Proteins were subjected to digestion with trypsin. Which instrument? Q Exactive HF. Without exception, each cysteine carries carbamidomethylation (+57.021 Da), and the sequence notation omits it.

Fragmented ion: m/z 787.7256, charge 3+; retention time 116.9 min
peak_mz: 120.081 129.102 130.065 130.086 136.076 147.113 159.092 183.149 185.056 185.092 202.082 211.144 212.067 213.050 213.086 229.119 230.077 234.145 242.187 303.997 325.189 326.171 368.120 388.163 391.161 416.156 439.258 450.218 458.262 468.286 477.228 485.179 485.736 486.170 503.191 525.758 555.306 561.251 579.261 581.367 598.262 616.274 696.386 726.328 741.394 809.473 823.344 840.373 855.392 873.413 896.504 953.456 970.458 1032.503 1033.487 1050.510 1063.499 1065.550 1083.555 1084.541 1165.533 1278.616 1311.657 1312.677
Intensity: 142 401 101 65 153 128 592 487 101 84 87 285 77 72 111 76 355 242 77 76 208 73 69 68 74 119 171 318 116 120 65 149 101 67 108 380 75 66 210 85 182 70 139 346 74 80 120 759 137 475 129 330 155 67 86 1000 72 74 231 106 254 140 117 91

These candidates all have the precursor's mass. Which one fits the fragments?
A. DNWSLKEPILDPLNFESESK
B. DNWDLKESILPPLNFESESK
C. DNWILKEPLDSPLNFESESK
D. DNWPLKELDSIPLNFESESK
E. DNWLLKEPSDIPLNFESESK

A; DNWSLKEPILDPLNFESESK.

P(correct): 99%
Peaks accounted for: imm(F) (120.081), y1-H2O (129.102), y1-NH3 (130.086), y1 (147.113), imm(W) (159.092), internal PI-CO (183.149), internal DP-CO (185.092), a2 (202.082), internal PI (211.144), b2-H2O (212.067), b2-NH3 (213.050), internal DP (213.086), internal LD (229.119), b2 (230.077), y2 (234.145), internal LK (242.187), internal PLN (325.189), internal LDP (326.171), a3 (388.163), internal NFE (391.161), b3 (416.156), internal PILD (439.258), y4 (450.218), internal SLKE (458.262), y8++ (477.228), b4-H2O (485.179), b8++ (485.736), b4-NH3 (486.170), b4 (503.191), y9++ (525.758), y5-H2O (561.251), y5 (579.261), b5-H2O (598.262), b5 (616.274), y6 (726.328), y7-NH3 (823.344), y7 (840.373), b7-H2O (855.392), b7 (873.413), y8 (953.456), b8 (970.458), y9-H2O (1032.503), y9-NH3 (1033.487), y9 (1050.510), b9-H2O (1065.550), b9 (1083.555), y10 (1165.533), y11 (1278.616), b11 (1311.657)